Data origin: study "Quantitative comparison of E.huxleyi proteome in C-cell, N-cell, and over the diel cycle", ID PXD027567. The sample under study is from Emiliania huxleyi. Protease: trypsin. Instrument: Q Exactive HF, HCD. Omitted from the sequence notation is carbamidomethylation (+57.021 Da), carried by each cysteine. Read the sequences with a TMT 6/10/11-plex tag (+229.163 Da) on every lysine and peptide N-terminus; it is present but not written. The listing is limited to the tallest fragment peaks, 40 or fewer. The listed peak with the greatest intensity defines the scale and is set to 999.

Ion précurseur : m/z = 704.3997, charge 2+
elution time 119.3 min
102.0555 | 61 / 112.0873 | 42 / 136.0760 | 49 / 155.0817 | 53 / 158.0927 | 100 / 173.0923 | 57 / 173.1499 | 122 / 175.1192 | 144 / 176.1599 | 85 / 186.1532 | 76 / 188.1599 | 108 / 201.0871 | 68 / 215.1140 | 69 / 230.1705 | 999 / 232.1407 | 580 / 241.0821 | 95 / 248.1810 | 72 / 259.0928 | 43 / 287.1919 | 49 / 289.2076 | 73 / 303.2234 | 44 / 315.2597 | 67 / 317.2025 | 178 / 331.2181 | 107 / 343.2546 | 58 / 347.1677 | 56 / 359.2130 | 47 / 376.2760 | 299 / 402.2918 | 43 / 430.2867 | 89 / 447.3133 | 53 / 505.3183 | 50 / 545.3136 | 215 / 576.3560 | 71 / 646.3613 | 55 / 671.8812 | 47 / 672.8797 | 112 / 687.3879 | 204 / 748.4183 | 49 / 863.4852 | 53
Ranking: {"SLDTWAEK": "high"}
Molecular formula: C58[13C]8H104N12[15N]2O19
Monoisotopic mass: 1406.7811 Da
Precursor mass error: +2.6 ppm
Matched intensity: 45%
Bond coverage: 7 of 7
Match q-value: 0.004
Precursor neutral mass: 1406.785 Da
Peak identities: 230.1705 -> tag ion; 376.2760 -> y1; 545.3136 -> b3; 317.2025 -> b1; 430.2867 -> b2; 289.2076 -> a1; 576.3560 -> y3; 102.0555 -> imm(E); 646.3613 -> b4; 863.4852 -> y5; 505.3183 -> y2; 402.2918 -> a2